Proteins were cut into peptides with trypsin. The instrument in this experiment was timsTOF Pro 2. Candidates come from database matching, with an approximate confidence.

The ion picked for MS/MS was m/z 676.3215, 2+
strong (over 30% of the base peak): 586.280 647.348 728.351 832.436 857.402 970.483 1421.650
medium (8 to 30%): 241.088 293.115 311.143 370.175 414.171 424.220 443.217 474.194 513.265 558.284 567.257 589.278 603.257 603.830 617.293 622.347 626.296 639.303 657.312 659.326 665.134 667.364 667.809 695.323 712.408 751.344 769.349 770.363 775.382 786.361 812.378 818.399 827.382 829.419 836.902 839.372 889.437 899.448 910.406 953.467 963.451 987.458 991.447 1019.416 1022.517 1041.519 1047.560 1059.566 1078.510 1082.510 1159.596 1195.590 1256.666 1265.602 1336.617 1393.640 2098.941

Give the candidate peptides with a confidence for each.
SQEQLAAELAEY
Confidence: almost certain

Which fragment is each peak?
- 728.351: b7
- 857.402: b8
- 970.483: b9
- 586.280: b5
- 639.303: b6-H2O
- 657.312: b6
- 293.115: y2-H2O
- 695.323: y6
- 667.809: prec-NH3^2
- 1041.519: b10
- 558.284: a5
- 953.467: b9-NH3

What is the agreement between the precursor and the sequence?
The theoretical m/z is 676.3224, which gives an error of -1.4 ppm.

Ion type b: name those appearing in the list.
b5, b6, b7, b8, b9 and b10.